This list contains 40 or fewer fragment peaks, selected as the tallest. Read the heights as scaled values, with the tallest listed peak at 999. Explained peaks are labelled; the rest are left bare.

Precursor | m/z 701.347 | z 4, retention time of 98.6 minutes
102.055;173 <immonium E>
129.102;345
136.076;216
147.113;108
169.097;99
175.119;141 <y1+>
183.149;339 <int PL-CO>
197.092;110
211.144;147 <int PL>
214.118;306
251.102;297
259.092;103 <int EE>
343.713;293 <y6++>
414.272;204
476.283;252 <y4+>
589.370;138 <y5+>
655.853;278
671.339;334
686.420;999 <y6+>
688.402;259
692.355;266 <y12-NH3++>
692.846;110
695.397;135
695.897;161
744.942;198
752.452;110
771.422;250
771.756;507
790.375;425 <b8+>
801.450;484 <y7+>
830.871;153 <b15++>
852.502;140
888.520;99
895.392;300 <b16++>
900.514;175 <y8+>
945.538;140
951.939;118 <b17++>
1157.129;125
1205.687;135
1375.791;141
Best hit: KMLTGSGDPKEEEEEELVDPLTTVR
Confidence: high
PTMs: none
Matched intensity: 48%
Cleavages seen: 9 of 24
Source protein: Cytochrome b-c1 complex subunit 6, mitochondrial (Uqcrh, P99028)
Location: 8-32
Residues the ladder does not order: K1-D8, P9-E15, T22-V24

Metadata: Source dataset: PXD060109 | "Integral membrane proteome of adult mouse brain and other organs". Organism(s): Mus musculus. Digestion of the proteins employed trypsin.